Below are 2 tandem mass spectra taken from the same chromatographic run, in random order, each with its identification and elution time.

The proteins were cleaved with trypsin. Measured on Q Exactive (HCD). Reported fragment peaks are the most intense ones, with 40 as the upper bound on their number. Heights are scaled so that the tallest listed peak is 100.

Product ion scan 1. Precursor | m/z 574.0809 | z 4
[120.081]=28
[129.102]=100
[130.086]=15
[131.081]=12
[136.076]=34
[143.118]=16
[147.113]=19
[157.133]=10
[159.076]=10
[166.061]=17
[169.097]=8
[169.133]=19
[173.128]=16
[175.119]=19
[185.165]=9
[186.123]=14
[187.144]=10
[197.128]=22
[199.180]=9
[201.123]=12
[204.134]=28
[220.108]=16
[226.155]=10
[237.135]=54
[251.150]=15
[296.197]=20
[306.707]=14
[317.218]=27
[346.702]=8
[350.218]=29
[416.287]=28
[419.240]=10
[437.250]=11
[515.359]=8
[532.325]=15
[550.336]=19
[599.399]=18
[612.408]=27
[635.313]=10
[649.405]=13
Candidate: VHLSLVANPSHLEAVNPVVLGK, 99%
Assigned peaks: y1-H2O at 129.102 | b2 at 237.135 | b3 at 350.218 | y2 at 204.134 | y4 at 416.287 | y6 at 612.408 | y3 at 317.218 | internal-PV at 197.128 | internal-PVV at 296.197 | internal-PV-CO at 169.133 | y1 at 147.113 | b5 at 550.336 | internal-LS-CO at 173.128 | internal-HL at 251.150 | y1-NH3 at 130.086 | b5-H2O at 532.325 | y2-H2O at 186.123 | y6(2+) at 306.707 | b6 at 649.405 | internal-LS at 201.123 | b4 at 437.250 | b4-H2O at 419.240 | internal-PSHLEA at 635.313 | y5 at 515.359
Recorded at 57.7 min

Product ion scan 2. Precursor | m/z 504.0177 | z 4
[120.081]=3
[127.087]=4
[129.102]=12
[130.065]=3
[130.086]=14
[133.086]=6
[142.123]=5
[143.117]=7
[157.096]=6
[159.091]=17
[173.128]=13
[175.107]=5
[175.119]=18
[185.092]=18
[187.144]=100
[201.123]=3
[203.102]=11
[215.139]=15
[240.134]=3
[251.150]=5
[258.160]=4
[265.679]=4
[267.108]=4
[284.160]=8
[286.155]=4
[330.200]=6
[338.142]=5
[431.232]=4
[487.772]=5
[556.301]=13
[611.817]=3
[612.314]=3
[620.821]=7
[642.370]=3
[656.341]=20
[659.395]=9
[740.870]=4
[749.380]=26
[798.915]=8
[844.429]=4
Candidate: TLTTVWAEHLSDEAKRR, 99%
Assigned peaks: a2 at 187.144 | y12(2+) at 749.380 | y11(2+) at 656.341 | y1 at 175.119 | internal-TT-H2O at 185.092 | immonium W at 159.091 | b2 at 215.139 | internal-TV-CO at 173.128 | y9(2+) at 556.301 | internal-TT at 203.102 | y5 at 659.395 | y13(2+) at 798.915 | y10(2+) at 620.821 | y5(2+) at 330.200 | y8(2+) at 487.772 | internal-TT-CO at 175.107 | internal-HL at 251.150 | y12-NH3(2+) at 740.870 | internal-VW at 286.155 | y7-NH3 at 844.429 | y4(2+) at 265.679 | internal-EH at 267.108 | y7(2+) at 431.232 | internal-VW-CO at 258.160 | y5-NH3 at 642.370 | y10-NH3(2+) at 612.314 | internal-TV at 201.123 | y10-H2O(2+) at 611.817
Recorded at 51.7 min